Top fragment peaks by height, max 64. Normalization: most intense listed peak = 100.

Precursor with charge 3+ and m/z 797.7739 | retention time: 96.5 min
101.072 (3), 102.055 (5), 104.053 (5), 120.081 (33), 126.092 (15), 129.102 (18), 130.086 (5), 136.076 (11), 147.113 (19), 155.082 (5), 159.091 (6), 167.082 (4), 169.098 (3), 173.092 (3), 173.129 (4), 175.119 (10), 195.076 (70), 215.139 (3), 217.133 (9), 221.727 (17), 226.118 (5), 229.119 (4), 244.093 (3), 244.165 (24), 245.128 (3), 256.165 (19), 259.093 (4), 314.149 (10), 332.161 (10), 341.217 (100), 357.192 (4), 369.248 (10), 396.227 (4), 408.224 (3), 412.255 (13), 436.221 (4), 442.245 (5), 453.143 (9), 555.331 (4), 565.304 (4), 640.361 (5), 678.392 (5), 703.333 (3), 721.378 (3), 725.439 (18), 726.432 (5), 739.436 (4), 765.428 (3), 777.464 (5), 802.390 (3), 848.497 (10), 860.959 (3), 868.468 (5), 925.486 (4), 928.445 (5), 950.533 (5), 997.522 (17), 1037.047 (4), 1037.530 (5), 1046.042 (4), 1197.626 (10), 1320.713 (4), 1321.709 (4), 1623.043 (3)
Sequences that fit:
- AAILWK(+42.01)PGAPFSIEEVEVAPPK, almost certain, 98%
Mods: acetylation on K6; Chemical formula: C114H175N25O31; Monoisotopic mass: 2390.2886 Da; Mass error: +4.7 ppm; Intensity explained: 63%; Bonds covered: 14 of 21; From protein: Alcohol dehydrogenase 6 (ADH6, P28332); Residues: 12-33; Residues whose order the peaks leave open: A1-I3, P7-A9, P10-F11, S12-I13, E17-V18
Assignments: {"147.11": "y1 +K", "244.17": "y2 +P", "341.22": "y3 +P", "412.26": "y4 +A", "640.36": "y6 +EV", "739.44": "y7 +V", "868.47": "y8 +E", "997.52": "y9 +E", "1197.63": "y11 +SI", "721.38": "y13^2 +PF", "256.17": "b3 +AAI", "369.25": "b4 +L", "555.33": "b5 +W", "725.44": "b6 +K(+42.01)", "950.53": "b9 +PGA", "129.10": "y1-H2O", "130.09": "y1-NH3", "155.08": "internal PG", "169.10": "internal AP", "217.13": "internal PF-CO", "226.12": "internal PGA", "229.12": "internal EV", "245.13": "internal PF", "259.09": "internal EE", "314.15": "internal PFS-H2O", "332.16": "internal PFS", "357.19": "internal WK(+42.01)", "102.06": "imm E", "120.08": "imm F", "126.09": "imm K(ac)-NH3", "159.09": "imm W"}

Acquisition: The origin of the sample is Homo sapiens. The proteins were cleaved with trypsin. Fragmentation used: HCD.